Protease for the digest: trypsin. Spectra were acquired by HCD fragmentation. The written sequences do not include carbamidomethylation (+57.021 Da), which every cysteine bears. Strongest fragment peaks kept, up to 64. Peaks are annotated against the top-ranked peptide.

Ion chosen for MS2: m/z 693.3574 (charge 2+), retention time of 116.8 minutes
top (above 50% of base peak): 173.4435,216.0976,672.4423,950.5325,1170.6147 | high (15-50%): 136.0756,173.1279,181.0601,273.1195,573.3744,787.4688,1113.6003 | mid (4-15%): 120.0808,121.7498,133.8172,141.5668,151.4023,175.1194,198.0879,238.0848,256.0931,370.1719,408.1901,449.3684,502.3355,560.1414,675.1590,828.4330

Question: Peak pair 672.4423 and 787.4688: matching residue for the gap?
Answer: The gap is 115.0265, which matches aspartate (D), residue mass 115.0269.

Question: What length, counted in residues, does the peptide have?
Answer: Length: 12 residues.

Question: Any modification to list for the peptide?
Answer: No.

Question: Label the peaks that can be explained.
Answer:
  175.1194 y1 +R
  502.3355 y4 +TLL
  573.3744 y5 +A
  672.4423 y6 +V
  787.4688 y7 +D
  950.5325 y8 +Y
  1113.6003 y9 +Y
  1170.6147 y10 +G
  216.0976 b2 +SQ
  273.1195 b3 +G
  198.0879 b2-H2O
  256.0931 b3-NH3
  136.0756 imm Y

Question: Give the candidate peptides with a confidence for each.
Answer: {"SQGYYDVATLLR": "very strong"}

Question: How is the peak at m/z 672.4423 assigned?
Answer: The peak at m/z 672.4423 is the ion y6, which here means the last 6 residues (VATLLR), charge 1+.

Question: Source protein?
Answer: TBC1 domain family, member 31 (Tbc1d31, F6T4B0), residues 87 to 98.